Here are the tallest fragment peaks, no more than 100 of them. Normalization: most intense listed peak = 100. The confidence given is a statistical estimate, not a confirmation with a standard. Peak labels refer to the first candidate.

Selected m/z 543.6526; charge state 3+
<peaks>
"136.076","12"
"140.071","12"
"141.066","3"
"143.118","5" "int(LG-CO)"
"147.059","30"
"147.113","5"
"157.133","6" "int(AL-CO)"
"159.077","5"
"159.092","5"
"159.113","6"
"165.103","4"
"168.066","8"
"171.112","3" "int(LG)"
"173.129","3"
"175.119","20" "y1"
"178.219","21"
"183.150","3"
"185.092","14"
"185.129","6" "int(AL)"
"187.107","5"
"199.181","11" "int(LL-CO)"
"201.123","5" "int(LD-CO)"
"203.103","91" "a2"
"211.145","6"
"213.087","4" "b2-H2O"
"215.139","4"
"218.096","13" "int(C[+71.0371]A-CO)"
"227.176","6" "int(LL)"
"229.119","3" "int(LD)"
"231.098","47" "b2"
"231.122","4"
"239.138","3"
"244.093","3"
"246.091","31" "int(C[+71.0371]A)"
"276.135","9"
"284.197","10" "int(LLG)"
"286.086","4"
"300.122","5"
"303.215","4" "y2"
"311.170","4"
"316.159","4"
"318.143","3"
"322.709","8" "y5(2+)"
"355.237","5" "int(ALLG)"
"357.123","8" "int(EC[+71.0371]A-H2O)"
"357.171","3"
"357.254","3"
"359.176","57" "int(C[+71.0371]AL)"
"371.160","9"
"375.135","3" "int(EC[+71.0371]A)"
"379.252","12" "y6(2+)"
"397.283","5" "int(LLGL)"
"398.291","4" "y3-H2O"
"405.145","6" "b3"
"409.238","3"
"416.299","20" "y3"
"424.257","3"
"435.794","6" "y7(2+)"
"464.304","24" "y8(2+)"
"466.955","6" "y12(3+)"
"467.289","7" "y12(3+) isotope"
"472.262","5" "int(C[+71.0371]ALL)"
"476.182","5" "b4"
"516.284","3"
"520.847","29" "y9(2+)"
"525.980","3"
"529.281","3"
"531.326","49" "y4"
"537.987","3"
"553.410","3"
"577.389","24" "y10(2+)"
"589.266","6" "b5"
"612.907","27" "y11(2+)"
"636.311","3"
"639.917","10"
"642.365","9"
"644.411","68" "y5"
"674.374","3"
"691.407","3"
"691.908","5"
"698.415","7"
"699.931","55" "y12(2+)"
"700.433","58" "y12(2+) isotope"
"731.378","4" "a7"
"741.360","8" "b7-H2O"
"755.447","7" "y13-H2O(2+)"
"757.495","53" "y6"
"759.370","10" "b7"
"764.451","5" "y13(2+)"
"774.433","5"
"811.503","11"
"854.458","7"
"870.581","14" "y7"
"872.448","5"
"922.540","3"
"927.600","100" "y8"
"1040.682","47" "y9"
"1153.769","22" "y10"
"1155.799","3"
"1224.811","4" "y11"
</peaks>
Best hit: TEC[+71.0371]ALLGLLLDLKR (prob. 90%)
Modifications: propionamide on C3 | Precursor error: +1.8 ppm | Bond coverage: 13 of 13 | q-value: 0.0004 | Protein match: Plasma membrane calcium-transporting ATPase 1 (ATP2B1, P20020) | Protein positions: 545-558 | Organism: Homo sapiens | Order not shown by the fragments: none

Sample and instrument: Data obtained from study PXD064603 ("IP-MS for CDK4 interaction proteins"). organism=Homo sapiens. Protein digestion was performed with trypsin. Recorded with HCD fragmentation (instrument: Orbitrap Fusion Lumos).